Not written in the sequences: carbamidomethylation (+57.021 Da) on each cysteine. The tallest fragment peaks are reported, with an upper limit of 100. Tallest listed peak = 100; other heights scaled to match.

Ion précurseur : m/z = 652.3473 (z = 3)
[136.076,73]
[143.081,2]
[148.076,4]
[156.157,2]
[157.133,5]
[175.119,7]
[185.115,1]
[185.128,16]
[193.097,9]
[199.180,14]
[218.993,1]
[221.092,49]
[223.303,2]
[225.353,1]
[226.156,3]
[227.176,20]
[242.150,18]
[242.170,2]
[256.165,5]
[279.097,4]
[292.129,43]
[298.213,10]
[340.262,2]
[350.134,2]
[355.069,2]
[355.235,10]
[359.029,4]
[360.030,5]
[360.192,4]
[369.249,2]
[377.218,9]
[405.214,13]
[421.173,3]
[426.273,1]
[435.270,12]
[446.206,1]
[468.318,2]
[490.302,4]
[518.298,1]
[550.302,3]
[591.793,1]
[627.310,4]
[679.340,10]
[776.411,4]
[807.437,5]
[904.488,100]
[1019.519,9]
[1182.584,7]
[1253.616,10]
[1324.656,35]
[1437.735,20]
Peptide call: YGALLLAAYDPKEDIFR (high)
Modified residues: none; Molecular formula: C92H139N21O26; Bonds covered: 14 of 16; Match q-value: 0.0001; Source protein: DNA ligase (lig, A0A060HPC3); Taxon: Nitrososphaera viennensis; Measured neutral mass: 1954.020 Da; Residues whose order the peaks leave open: Y1-G2, I15-F16
Peaks accounted for: imm. Y at 136.076, int. AA at 143.081, int. AL-CO at 157.133, y1 at 175.119, int. AL at 185.128, a2 at 193.097, int. LL-CO at 199.180, b2 at 221.092, int. PK at 226.156, int. LL at 227.176, int. GAL at 242.150, int. LAA at 256.165, int. YD at 279.097, b3 at 292.129, int. ALL at 298.213, int. LLL at 340.262, int. AYD at 350.134, int. GALL at 355.235, int. LLAA at 369.249, a4 at 377.218, b4 at 405.214, int. AAYD at 421.173, y3 at 435.270, a5 at 490.302, b5 at 518.298, y4 at 550.302, y9^2 at 591.793, y10^2 at 627.310, y5 at 679.340, y6 at 807.437, y7 at 904.488, y8 at 1019.519, y9 at 1182.584, y10 at 1253.616, y11 at 1324.656, y12 at 1437.735

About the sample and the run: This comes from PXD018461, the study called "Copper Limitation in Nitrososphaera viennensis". Source organism: Nitrososphaera viennensis EN76. Sample conditions: strain: EN76; material: cells; treatment: copper limitation (TETA chelator); time: 13 days; extract: TRIzol protein extract. The digesting enzyme was trypsin. Instrument used: Q Exactive Plus. The software merged each recognised isotope cluster into one peak at charge 1.